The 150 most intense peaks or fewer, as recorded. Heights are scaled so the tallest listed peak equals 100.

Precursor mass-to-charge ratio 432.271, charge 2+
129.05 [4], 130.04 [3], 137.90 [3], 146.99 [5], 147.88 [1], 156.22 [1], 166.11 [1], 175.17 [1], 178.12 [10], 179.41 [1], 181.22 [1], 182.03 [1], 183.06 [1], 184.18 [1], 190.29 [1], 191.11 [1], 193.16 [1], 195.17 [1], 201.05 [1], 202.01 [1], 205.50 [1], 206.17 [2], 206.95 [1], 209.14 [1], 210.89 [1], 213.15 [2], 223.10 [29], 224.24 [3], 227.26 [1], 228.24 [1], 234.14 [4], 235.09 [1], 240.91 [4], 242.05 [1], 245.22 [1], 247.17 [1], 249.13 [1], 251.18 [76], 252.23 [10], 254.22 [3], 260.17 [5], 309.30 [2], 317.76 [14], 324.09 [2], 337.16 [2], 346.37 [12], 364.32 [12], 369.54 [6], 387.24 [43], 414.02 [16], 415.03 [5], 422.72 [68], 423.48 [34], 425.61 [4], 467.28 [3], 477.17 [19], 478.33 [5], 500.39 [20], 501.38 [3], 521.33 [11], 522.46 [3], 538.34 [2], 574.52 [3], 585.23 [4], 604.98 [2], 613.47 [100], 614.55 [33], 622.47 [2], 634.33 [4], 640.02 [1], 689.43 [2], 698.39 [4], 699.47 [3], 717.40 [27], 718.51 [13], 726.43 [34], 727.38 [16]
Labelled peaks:
- y1, 146.99
- y3, 387.24
- y4, 500.39
- y5, 613.47
- y6, 726.43
- b2, 251.18
- b3, 364.32
- b4, 477.17
- b5, 574.52
- b6, 717.40
- y1-H2O, 129.05
- b3-H2O, 346.37
- a2, 223.10
- a6, 689.43
- b4 iso1, 478.33
- y4 iso1, 501.38
- y5 iso1, 614.55
- b6 iso1, 718.51
- y6 iso1, 727.38
Candidate: HLILPE(+14.02)K (0.90)
Formula: C41H70N10O10
Calculated mass: 862.5276 Da
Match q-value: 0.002
Protein's organism: Homo sapiens
Residues whose order the peaks leave open: none

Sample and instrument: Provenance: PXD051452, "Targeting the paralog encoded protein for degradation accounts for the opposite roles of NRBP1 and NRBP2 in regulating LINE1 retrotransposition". Species sampled: Homo sapiens. Conditions of this sample: strain: MCF-7; material: cells; extract: immunoprecipitate, in-gel trypsin digest. The proteins had been digested by trypsin. Fragment m/z values are accurate only to about 0.5.